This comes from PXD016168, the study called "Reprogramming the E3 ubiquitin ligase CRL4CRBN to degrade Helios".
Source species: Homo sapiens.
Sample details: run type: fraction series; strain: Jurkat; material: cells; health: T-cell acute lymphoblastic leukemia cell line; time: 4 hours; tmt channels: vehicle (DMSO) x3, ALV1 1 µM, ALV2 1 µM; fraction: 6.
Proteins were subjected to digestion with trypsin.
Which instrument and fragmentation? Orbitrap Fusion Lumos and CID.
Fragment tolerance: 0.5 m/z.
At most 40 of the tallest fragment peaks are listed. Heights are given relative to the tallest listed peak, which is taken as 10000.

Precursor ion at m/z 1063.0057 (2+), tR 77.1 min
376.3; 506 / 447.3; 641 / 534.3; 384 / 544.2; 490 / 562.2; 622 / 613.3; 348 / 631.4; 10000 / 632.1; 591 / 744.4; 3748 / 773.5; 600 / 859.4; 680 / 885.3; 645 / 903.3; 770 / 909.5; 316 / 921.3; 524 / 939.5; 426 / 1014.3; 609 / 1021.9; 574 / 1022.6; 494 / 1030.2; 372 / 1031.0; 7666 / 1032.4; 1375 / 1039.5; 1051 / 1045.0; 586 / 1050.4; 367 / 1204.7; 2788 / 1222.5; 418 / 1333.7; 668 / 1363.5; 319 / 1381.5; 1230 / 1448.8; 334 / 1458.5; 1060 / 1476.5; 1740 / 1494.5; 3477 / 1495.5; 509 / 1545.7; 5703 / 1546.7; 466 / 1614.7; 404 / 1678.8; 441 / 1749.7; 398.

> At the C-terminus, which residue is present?
Lysine, K.

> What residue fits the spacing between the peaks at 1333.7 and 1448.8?
The gap is 115.1, which matches aspartate (D), residue mass 115.0.

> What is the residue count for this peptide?
It has 18 residues.

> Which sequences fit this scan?
SC[+57.0215]GSSTPDEFPTDIPGTK[+229.1629]
Estimated probability: 0.99

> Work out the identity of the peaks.
376.3 y1+; 534.3 y3+; 562.2 b6-H2O+; 613.3 y4-H2O+; 631.4 y4+; 744.4 y5+; 773.5 y12++; 859.4 y6+; 903.3 b9-H2O+; 921.3 b9+; 939.5 y16++; 1039.5 y8-H2O+; 1050.4 b10-H2O+; 1204.7 y9+; 1333.7 y10+; 1363.5 b13-H2O+; 1381.5 b13+; 1448.8 y11+; 1476.5 b14-H2O+; 1494.5 b14+; 1495.5 b14+ isotope; 1545.7 y12+; 1546.7 y12+ isotope; 1749.7 b17+

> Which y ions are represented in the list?
y1, y3, y4, y5, y6, y9, y10, y11, y12 and y16.

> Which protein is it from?
Eukaryotic translation initiation factor 2 subunit 3 (EIF2S3, P41091), residues 104 to 121.